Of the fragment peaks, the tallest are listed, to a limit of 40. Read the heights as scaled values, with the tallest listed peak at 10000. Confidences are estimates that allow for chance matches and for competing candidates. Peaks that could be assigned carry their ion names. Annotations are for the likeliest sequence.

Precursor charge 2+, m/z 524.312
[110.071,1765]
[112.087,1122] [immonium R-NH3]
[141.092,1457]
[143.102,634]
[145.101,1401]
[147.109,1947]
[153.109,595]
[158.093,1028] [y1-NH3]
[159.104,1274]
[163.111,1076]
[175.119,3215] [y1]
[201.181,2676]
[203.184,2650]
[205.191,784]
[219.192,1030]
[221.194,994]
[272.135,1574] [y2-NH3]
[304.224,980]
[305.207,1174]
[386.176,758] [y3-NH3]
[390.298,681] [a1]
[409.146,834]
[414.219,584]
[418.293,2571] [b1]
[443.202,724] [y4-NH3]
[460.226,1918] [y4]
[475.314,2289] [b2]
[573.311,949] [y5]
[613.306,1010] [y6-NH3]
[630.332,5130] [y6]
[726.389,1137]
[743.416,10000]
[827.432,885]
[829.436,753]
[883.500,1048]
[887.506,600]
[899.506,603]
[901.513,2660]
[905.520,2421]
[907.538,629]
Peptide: (+304.21)-LGLGNNR
Probability correct: 98%
Lower-ranked matches: none found
Modifications: an iTRAQ 8-plex tag on the N-terminus
Share of listed intensity explained: 35%
Bonds covered: 4 of 6
Observed mass: 1046.609 Da

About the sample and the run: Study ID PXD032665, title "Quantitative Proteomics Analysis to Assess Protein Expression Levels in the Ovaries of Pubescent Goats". Sample source (organism): Capra hircus. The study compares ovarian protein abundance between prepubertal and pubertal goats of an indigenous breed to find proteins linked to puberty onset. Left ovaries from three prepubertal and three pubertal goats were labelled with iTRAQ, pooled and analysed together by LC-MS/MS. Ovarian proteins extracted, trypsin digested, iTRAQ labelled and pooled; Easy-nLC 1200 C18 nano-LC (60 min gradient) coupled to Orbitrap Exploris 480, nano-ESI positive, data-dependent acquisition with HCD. Sample conditions: strain: Anhui white goat; material: ovary; itraq mix: prepubertal and pubertal ovaries. Digested with trypsin.